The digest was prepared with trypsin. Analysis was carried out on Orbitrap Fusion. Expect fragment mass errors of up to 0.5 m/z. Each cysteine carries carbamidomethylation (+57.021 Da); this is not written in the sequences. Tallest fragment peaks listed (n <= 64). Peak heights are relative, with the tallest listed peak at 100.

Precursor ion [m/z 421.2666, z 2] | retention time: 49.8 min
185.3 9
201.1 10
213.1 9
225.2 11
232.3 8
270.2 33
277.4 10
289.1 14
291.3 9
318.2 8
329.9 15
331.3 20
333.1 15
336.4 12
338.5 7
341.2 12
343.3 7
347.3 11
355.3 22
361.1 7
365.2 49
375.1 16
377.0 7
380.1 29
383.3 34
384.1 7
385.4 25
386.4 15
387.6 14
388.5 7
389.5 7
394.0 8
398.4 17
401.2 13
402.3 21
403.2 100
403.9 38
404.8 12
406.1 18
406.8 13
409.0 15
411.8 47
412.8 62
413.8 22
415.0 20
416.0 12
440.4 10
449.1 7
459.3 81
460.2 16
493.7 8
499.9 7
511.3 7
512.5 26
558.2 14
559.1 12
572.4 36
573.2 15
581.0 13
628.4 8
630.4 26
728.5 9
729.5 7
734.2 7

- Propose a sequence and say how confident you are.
  IGVLGAVGR (confident, 99%)

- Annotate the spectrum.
  459.3  y5
365.2  y8++ or b4-H2O
411.8  p-H2O++
572.4  y6
383.3  b4
270.2  b3
402.3  y4
331.3  y3
460.2  y5 M+1
573.2  y6 M+1
336.4  y7++
440.4  b5
728.5  y8
232.3  y2
511.3  b6
384.1  b4 M+1

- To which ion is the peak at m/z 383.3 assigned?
  The signal at m/z 383.3 corresponds to b4, namely the first 4 residues (IGVL), charge 1+.